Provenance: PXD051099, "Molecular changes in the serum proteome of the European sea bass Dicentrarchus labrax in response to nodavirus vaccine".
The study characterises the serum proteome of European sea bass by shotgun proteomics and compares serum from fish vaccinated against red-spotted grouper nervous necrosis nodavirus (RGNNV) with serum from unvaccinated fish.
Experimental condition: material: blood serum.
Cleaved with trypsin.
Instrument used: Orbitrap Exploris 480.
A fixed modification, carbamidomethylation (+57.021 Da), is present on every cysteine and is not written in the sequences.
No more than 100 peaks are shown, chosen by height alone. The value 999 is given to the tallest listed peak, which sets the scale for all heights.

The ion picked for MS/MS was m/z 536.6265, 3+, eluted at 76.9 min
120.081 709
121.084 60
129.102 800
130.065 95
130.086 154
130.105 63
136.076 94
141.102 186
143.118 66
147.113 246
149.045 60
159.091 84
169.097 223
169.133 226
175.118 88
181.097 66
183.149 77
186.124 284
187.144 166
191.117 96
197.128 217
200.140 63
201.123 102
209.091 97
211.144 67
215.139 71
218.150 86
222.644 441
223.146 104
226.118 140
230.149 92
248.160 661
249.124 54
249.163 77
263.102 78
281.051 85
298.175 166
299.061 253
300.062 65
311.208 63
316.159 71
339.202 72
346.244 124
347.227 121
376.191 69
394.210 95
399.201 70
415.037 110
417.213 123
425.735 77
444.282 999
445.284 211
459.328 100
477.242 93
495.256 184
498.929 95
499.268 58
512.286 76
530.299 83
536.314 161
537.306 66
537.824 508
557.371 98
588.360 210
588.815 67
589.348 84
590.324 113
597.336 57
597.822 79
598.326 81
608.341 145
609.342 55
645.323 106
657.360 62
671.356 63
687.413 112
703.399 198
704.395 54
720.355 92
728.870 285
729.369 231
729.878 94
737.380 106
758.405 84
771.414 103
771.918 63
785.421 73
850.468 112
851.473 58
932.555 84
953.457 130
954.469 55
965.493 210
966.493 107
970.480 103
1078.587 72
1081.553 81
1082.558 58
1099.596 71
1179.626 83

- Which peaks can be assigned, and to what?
  y1-H2O at 129.102, immonium F at 120.081, y1 at 147.113, y8 at 965.493, y6 at 703.399, y1-NH3 at 130.086, y3 at 346.244, internal PAFT at 417.213, y10(2+) at 590.324, y7 at 850.468, y8 M+1 at 966.493, internal PAFTID at 645.323, y2-NH3 at 201.123, y4 at 459.328, y2 at 218.150, b7 at 758.405, y10 at 1179.626, b5 at 530.299, a2 at 183.149, y7(2+) at 425.735, b5-H2O at 512.286, y9 at 1078.587, b2 at 211.144, y1-H2O M+1 at 130.105, y2-H2O at 200.140, immonium F M+1 at 121.084, y7 M+1 at 851.473

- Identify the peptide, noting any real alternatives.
  1. IPAFTIDFDEIKAK [firm, 99%]

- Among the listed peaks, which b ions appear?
  b2, b5 and b7.

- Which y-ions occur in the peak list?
  y1, y2, y3, y4, y6, y7, y8, y9 and y10.